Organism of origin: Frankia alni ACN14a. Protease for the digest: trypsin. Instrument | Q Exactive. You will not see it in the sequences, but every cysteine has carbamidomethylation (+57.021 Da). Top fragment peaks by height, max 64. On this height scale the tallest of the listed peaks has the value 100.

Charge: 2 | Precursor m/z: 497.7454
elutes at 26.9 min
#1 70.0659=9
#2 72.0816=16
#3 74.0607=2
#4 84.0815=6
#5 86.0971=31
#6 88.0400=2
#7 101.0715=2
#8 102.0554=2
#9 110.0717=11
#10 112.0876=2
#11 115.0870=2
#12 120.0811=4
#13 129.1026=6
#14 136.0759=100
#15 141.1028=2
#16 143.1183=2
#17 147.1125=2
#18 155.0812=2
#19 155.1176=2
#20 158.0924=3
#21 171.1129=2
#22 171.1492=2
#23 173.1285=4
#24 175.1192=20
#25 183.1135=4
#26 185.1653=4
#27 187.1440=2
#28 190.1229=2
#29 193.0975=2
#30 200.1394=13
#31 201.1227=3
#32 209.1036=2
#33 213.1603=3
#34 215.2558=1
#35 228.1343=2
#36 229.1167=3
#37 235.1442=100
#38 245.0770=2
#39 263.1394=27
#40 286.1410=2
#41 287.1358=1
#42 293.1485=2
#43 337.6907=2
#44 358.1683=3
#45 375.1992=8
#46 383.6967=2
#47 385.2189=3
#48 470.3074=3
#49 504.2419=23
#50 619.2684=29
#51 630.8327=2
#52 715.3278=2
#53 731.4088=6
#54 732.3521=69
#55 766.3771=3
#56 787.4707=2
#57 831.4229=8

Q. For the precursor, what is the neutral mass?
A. That works out to 993.476 Da: (m/z − 1.00728) × 2.

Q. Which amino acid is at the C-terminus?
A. R, that is, arginine.

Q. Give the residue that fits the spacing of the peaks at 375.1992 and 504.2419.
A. The observed gap, 129.0427, agrees with the residue mass of glutamate (E), 129.0426.

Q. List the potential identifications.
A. YVIDEAER, 99%

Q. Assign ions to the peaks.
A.
- y1, 175.1192
- y3, 375.1992
- y4, 504.2419
- y5, 619.2684
- y6, 732.3521
- y7, 831.4229
- b2, 263.1394
- y1-NH3, 158.0924
- y2-NH3, 287.1358
- y3-NH3, 358.1683
- y6-NH3, 715.3278
- a2, 235.1442
- internal VI-CO, 185.1653
- internal ID-CO, 201.1227
- internal VI, 213.1603
- internal ID, 229.1167
- internal DE, 245.0770
- imm(V), 72.0816
- imm(L/I), 86.0971
- imm(D), 88.0400
- imm(E), 102.0554
- imm(R-NH3), 112.0876
- imm(Y), 136.0759

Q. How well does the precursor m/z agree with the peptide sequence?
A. The calculated value is m/z 497.7456, and the resulting error is -0.5 ppm.

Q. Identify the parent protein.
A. Bifunctional protein FolD 1 (folD1, Q0RNE2), residues 16 to 23.

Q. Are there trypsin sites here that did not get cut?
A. The peptide contains none.